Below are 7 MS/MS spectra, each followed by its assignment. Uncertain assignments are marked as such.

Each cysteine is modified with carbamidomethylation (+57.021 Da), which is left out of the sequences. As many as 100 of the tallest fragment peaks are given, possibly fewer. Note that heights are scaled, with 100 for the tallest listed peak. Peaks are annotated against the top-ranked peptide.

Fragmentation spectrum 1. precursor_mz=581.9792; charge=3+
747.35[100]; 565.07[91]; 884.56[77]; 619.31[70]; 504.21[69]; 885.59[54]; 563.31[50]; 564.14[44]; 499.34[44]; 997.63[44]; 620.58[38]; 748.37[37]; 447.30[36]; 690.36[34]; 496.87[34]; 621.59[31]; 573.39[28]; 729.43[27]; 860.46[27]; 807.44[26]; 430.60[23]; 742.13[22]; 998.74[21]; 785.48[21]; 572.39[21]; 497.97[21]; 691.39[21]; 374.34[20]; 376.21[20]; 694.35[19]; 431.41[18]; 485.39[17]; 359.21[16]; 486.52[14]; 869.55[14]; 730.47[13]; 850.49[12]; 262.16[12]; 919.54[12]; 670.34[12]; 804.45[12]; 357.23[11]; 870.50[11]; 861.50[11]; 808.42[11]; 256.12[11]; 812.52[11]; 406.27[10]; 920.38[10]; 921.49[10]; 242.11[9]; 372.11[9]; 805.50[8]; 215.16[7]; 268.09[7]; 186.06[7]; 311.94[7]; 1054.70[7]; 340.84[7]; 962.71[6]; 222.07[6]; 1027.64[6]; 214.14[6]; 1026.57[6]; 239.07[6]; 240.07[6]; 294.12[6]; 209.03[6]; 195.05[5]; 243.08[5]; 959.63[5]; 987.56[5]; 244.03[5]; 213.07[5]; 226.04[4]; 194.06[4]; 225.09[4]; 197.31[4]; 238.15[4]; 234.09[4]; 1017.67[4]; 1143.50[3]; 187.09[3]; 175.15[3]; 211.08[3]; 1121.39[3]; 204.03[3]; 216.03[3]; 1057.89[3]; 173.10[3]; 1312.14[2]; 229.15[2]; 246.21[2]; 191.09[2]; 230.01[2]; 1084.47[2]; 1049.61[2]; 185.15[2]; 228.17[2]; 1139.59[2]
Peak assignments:
- y1+, 175.15
- y2+, 262.16
- y3+, 376.21
- y4+, 447.30
- y5+, 504.21
- y6+, 619.31
- y7+, 690.36
- y8+, 747.35
- y8++, 374.34
- y9+, 860.46
- y9++, 430.60
- y10+, 959.63
- b8+, 884.56
- b9+, 997.63
- b9++, 499.34
- b10+, 1054.70
- b11++, 563.31
- b12++, 620.58
- b15++, 742.13
- y3-NH3+, 359.21
- b7+ or b16++, 785.48
- y8+ 13C, 748.37
- y9+ 13C, 861.50
- b8+ 13C, 885.59
- b9+ 13C, 998.74
Rank 1: KTLEVDVVIGADGANSR - 99%
Mods: none | Calculated mass: 1742.9163 Da | Precursor error: -0.3 ppm | Order not fixed by the main ion series: K1-V7

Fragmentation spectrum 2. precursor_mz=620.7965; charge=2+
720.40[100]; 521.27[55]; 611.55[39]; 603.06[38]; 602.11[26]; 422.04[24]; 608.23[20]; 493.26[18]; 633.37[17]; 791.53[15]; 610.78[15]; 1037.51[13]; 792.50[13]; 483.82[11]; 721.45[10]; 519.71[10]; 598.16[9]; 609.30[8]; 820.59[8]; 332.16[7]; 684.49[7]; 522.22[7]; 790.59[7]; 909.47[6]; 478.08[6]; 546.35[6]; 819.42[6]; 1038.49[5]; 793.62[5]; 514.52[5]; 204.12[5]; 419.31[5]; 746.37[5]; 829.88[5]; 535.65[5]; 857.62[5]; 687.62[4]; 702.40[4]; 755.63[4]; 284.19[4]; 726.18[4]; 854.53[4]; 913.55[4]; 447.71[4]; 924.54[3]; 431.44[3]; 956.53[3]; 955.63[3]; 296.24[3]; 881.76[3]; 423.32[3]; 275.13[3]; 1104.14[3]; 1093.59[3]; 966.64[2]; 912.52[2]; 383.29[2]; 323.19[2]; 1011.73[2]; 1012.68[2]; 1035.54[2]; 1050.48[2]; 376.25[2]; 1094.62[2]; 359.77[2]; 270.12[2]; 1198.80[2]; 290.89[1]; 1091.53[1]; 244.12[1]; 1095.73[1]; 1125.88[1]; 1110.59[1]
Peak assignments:
- y2+, 204.12
- y4+, 332.16
- y5+, 431.44
- y6+, 546.35
- y7+, 633.37
- y8+, 720.40
- y9+, 819.42
- y10++, 483.82
- b3+, 422.04
- b4+, 521.27
- b5+, 608.23
- b8+, 909.47
- b10+, 1037.51
- y8-H2O+, 702.40
- a4+, 493.26
- p-H2O++, 611.55
- b4+ 13C, 522.22
- b5+ 13C, 609.30
- y8+ 13C, 721.45
- b10+ 13C, 1038.49
Rank 1: (-17.03)-QYFVSSDVGAGK - 99%
Mods: cyclisation to pyroglutamate on the N-terminus | Calculated mass: 1239.5772 Da | Precursor error: +1.0 ppm | Order not fixed by the main ion series: Q1-Y2, G9-A10, G11-K12

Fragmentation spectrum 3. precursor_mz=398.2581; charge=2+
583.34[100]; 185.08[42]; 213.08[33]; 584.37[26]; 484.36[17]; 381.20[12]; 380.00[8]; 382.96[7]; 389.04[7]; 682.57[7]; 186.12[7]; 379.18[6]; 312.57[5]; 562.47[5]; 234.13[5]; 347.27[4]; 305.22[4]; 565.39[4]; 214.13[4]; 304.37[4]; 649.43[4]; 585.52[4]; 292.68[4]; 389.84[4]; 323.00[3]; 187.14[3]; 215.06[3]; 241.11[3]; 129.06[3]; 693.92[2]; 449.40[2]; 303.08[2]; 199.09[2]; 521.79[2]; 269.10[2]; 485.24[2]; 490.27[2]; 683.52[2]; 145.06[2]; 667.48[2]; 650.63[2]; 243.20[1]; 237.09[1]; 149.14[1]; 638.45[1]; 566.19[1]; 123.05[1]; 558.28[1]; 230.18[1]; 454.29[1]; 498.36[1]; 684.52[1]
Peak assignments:
- y2+, 234.13
- y3+, 347.27
- y4+, 484.36
- y5+, 583.34
- y6+, 682.57
- b2+, 213.08
- b4+, 449.40
- b5+, 562.47
- b6+, 649.43
- y1-H2O+, 129.06
- y5-H2O+, 565.39
- a2+, 185.08
- y4+ 13C, 485.24
- y5+ 13C, 584.37
- y6+ 13C, 683.52
Rank 1: LVVHISK - 50%; or IVVHISK - 50%
The I/L forms fit the peaks equally well.

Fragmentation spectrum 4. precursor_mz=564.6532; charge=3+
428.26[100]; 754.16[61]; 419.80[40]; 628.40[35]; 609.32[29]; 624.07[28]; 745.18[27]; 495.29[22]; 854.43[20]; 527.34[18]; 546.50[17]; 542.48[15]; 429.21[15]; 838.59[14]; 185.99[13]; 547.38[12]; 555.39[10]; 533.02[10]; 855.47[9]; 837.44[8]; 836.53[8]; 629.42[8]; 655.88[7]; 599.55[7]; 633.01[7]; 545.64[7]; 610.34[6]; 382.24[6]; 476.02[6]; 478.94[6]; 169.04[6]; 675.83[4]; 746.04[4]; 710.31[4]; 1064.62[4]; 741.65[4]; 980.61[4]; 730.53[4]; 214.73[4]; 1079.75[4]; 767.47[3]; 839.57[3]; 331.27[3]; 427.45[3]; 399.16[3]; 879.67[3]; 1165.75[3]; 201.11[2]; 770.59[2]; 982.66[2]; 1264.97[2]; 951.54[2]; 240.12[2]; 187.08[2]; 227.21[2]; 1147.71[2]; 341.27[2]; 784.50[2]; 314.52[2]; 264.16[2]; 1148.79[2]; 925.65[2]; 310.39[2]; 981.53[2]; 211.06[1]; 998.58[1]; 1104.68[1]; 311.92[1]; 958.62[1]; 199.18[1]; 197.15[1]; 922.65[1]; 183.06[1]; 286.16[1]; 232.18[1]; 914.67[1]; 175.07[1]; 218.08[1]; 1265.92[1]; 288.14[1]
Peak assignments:
- y3+, 331.27
- y4+, 428.26
- y4++, 214.73
- y5+, 527.34
- y6+, 628.40
- y8+, 838.59
- y8++, 419.80
- y10+, 982.66
- y11++, 542.48
- y12++, 599.55
- y13++, 655.88
- y15++, 754.16
- b2+, 185.99
- b4+, 382.24
- b5+, 495.29
- b6+, 609.32
- b7+, 710.31
- b8+, 767.47
- b9+, 854.43
- b10+, 951.54
- b11+, 1064.62
- b11++, 533.02
- b12+, 1165.75
- b13++, 633.01
- y15-H2O++, 745.18
- b2-NH3+, 169.04
- b9-NH3+, 837.44
- b13-H2O++, 624.07
- y4+ 13C, 429.21
- y6+ 13C, 629.42
- y8+ 13C, 839.57
- b9+ 13C, 855.47
Rank 1: GQPVLNTGSPITVPVGR - 99%
Mods: none | Calculated mass: 1690.9366 Da | Precursor error: +0.7 ppm | Order not fixed by the main ion series: G1-Q2, P3-V4, V15-R17

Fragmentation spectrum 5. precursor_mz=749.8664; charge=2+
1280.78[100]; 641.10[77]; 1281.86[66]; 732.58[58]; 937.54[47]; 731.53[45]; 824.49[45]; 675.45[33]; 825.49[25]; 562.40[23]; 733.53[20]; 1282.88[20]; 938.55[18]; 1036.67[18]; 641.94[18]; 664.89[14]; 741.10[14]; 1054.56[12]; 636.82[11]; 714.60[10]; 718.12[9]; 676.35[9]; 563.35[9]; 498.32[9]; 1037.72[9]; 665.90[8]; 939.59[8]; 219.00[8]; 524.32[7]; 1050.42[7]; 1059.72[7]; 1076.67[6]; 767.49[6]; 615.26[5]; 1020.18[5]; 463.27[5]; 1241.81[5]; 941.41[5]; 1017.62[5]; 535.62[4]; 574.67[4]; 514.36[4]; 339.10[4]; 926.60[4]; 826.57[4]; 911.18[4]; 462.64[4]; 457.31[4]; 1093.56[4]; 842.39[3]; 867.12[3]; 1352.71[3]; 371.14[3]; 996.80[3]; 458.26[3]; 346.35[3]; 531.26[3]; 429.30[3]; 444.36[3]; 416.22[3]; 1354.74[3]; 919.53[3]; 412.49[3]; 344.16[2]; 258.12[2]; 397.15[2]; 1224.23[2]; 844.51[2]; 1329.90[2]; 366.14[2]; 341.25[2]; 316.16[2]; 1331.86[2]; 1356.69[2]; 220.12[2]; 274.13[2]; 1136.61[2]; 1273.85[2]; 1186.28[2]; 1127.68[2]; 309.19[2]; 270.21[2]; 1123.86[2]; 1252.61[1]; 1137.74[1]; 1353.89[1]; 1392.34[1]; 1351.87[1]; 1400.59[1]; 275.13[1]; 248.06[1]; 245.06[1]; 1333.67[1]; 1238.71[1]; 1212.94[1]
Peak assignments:
- y4+, 524.32
- y6+, 767.49
- y7+, 824.49
- y8+, 937.54
- y9+, 1036.67
- y11+, 1280.78
- y11++, 641.10
- b3+, 316.16
- b4+, 463.27
- b5+, 562.40
- b6+, 675.45
- b7+, 732.58
- b10+, 1076.67
- b12+, 1352.71
- y8-H2O+, 919.53
- b10-NH3+, 1059.72
- y12++ or b7-H2O+, 714.60
- p-H2O++, 741.10
- b5+ 13C, 563.35
- b6+ 13C, 676.35
- b7+ 13C, 733.53
- y7+ 13C, 825.49
- y8+ 13C, 938.55
- y9+ 13C, 1037.72
- y11+ 13C, 1281.86
- b12+ 13C, 1353.89
Rank 1: AM(+15.99)PFVIGNETFEK - 99%
Mods: oxidation on M2 | Calculated mass: 1497.7174 Da | Precursor error: +0.6 ppm | Order not fixed by the main ion series: A1-M2, N8-E9, F11-E12

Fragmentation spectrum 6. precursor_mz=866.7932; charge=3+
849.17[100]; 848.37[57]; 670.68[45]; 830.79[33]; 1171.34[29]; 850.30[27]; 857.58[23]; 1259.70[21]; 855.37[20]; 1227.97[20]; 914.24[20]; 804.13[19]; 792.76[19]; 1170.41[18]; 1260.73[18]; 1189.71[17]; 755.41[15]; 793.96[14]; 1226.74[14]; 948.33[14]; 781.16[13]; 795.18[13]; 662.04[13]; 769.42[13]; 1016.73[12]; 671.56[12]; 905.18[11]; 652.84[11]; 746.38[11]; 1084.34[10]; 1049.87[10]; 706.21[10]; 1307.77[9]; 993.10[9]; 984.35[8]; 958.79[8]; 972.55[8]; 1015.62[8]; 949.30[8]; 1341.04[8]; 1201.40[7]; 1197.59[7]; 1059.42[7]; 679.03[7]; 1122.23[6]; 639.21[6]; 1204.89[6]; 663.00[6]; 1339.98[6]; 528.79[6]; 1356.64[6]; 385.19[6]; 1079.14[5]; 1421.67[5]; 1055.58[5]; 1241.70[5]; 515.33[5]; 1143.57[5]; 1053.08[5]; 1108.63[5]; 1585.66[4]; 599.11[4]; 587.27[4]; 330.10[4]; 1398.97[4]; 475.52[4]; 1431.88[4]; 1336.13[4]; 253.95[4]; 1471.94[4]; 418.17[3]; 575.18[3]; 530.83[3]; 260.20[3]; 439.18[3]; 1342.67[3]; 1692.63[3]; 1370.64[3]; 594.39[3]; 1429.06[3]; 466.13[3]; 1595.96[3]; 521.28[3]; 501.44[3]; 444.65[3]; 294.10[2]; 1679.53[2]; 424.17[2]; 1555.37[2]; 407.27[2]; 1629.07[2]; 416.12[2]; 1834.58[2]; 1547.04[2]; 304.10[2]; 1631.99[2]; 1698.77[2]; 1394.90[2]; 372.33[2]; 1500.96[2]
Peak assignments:
- y2+, 260.20
- y4+, 501.44
- y9+, 1015.62
- y12++, 670.68
- y13++, 706.21
- b6+, 746.38
- b8+, 972.55
- b11+, 1259.70
- b12+, 1356.64
- b12++, 679.03
- b14++, 792.76
- b15++, 849.17
- b16++, 914.24
- b18++, 993.10
- b19++, 1049.87
- b22++, 1226.74
- y7-NH3+, 755.41
- b9-H2O+, 1055.58
- b11-H2O+, 1241.70
- b16-H2O++, 905.18
- b11+ 13C, 1260.73
Rank 1: YPLNEELLTDAPNINESAIQLIK - 90%
Mods: none | Calculated mass: 2597.3588 Da | Precursor error: -0.4 ppm | Order not fixed by the main ion series: Y1-E6, T9-D10, N13-I14, S17-A18, Q20-L21

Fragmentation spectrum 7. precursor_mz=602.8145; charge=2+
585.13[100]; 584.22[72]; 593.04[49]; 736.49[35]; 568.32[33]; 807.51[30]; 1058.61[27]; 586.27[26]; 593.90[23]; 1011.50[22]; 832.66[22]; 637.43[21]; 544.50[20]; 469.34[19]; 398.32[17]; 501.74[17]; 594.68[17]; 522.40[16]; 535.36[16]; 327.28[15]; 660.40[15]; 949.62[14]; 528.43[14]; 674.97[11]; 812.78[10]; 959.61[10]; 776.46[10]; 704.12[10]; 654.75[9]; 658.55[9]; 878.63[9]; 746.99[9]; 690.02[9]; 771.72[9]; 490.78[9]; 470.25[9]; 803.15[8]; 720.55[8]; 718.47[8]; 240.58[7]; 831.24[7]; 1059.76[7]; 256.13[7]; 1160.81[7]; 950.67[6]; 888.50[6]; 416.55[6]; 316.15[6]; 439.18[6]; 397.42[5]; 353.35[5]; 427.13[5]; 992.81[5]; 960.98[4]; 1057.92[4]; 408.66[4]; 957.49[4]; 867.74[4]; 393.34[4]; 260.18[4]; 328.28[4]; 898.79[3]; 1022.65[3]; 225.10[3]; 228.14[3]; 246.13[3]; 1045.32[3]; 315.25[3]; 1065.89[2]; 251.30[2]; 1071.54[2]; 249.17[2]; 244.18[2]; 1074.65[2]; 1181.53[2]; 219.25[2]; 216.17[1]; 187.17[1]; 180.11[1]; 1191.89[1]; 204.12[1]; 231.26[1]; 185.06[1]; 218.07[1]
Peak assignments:
- y3+, 393.34
- y4+, 522.40
- y5+, 637.43
- y6+, 736.49
- y7+, 807.51
- y8+, 878.63
- y9+, 949.62
- b3+, 256.13
- b4+, 327.28
- b5+, 398.32
- b6+, 469.34
- b7+, 568.32
- b10+, 959.61
- b11+, 1058.61
- y6-H2O+, 718.47
- y11-NH3+, 1074.65
- y9+ 13C, 950.67
- b11+ 13C, 1059.76
Rank 1: (+42.01)-AAAAAAVDEFVK - 99%
Mods: acetylation on the N-terminus | Calculated mass: 1203.6136 Da | Precursor error: +0.7 ppm | Order not fixed by the main ion series: A1-A3

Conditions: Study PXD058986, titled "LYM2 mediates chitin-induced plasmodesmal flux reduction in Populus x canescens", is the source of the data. Sample source (organism): Populus tremula x Populus alba. The study asks whether poplar LYM2 paralogs and PcLYM2-2 splice variants are made as proteins and bind chitin. Leaf protein extracts of soil-grown grey poplar were enriched on chitin magnetic beads, and the pull-downs were separated by SDS-PAGE, digested in-gel and analysed by LC-MS/MS; there is no control group. The enzyme used for digestion was trypsin. Instrument = LTQ Orbitrap Velos. Fragment tolerance: 0.5 m/z.